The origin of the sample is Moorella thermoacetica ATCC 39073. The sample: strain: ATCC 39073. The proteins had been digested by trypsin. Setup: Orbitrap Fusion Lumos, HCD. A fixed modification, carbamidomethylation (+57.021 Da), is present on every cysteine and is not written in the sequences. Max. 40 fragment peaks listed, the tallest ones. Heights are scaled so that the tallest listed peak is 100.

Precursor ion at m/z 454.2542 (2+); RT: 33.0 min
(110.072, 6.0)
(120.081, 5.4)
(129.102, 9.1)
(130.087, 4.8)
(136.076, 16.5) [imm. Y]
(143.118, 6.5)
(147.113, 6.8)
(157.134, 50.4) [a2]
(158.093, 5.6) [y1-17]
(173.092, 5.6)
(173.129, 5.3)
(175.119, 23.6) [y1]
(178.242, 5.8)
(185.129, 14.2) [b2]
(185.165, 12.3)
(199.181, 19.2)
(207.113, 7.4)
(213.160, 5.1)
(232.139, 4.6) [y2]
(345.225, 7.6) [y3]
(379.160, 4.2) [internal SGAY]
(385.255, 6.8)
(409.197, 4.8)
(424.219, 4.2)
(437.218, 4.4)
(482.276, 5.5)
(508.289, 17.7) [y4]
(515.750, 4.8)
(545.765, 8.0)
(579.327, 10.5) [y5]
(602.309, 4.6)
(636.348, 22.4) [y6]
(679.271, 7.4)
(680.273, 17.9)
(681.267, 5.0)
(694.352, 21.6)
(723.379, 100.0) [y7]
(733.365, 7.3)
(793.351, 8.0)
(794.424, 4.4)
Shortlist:
  ALSGAYLGR, 0.99
PTMs: none
Elemental formula: C40H66N12O12
Backbone bonds with an ion: 7 of 8
Neutral mass: 906.494 Da
Order not shown by the fragments: A1-L2